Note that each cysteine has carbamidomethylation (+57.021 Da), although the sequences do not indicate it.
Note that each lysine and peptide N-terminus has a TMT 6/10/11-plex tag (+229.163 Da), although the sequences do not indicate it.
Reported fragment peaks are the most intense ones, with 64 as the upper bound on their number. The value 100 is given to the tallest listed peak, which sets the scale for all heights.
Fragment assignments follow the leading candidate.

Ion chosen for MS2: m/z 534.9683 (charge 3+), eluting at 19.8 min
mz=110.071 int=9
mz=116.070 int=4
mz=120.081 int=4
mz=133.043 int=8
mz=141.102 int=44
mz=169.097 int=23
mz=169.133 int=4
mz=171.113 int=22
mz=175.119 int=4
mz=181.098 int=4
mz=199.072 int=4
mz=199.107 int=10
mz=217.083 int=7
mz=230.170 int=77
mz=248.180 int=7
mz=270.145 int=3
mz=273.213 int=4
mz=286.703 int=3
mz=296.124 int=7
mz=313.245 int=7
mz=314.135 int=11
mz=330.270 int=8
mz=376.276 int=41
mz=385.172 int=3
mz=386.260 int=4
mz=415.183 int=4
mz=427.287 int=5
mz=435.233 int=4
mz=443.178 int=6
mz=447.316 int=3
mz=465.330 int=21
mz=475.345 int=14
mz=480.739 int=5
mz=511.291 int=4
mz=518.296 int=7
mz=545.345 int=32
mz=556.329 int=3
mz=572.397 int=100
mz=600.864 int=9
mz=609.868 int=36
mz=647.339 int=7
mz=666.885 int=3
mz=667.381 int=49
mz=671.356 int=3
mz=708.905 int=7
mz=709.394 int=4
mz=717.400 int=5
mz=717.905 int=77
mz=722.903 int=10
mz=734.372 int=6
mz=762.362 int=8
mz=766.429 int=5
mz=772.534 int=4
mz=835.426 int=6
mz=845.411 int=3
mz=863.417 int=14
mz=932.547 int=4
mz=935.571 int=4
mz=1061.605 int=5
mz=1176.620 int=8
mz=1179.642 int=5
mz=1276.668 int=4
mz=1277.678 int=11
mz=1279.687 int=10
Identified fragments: {"376.276": "y_1", "475.345": "y_2", "572.397": "y_3", "286.703": "y_3++", "230.170": "cleaved tag"}
Candidates:
- DQGPM[+15.9949]VSAPVK, probability 80%
- none of these, probability 20%
Measured neutral mass: 1601.883 Da

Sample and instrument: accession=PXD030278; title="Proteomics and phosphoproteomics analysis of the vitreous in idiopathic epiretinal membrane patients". Organism: Homo sapiens. Recorded for this sample: material: vitreous humor. Cleavage enzyme: trypsin. MS/MS on Orbitrap Exploris 480, fragmentation by HCD.